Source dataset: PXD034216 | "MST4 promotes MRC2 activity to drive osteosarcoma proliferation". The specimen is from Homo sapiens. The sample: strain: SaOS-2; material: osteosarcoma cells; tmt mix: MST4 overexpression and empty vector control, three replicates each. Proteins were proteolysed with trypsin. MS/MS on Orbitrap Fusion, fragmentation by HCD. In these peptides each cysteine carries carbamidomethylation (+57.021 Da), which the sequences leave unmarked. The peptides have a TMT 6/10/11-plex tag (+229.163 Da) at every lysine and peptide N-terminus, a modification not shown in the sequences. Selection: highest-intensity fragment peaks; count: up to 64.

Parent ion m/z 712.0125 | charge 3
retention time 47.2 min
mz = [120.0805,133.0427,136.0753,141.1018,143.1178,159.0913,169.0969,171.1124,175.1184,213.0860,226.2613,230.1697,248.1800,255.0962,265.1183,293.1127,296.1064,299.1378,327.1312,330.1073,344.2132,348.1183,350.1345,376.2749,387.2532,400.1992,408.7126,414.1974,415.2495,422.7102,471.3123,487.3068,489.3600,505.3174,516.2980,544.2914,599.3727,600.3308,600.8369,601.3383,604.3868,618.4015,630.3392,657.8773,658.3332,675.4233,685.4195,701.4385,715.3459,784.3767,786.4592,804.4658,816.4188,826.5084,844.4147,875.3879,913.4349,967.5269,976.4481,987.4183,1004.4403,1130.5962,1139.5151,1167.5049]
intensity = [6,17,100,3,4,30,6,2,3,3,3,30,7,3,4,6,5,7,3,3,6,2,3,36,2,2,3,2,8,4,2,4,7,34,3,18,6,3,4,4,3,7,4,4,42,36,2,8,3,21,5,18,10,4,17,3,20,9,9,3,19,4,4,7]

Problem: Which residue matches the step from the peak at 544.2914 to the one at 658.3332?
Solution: The spacing of 114.0418 matches asparagine (N), whose residue mass is 114.0429.

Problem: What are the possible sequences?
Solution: NAENWCYYEGLEK (confidence 99%)

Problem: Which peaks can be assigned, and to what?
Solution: 133.0427 [Imm-C(cam)], 136.0753 [Imm-Y], 143.1178 [int. GL-CO], 159.0913 [Imm-W], 171.1124 [int. GL], 230.1697 [tag ion], 265.1183 [int. YE-CO], 293.1127 [int. YE], 299.1378 [int. YY-CO], 327.1312 [int. YY], 344.2132 [b1], 350.1345 [int. YEG], 376.2749 [y1], 387.2532 [a2], 415.2495 [b2], 487.3068 [y2-H2O], 505.3174 [y2], 516.2980 [a3], 544.2914 [b3], 618.4015 [y3], 630.3392 [a4], 658.3332 [b4], 675.4233 [y4], 786.4592 [y5-H2O], 804.4658 [y5], 816.4188 [a5], 844.4147 [b5], 967.5269 [y6], 976.4481 [a6], 987.4183 [b6-NH3], 1004.4403 [b6], 1130.5962 [y7], 1139.5151 [a7], 1167.5049 [b7]

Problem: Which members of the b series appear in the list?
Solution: b1, b2, b3, b4, b5, b6 and b7.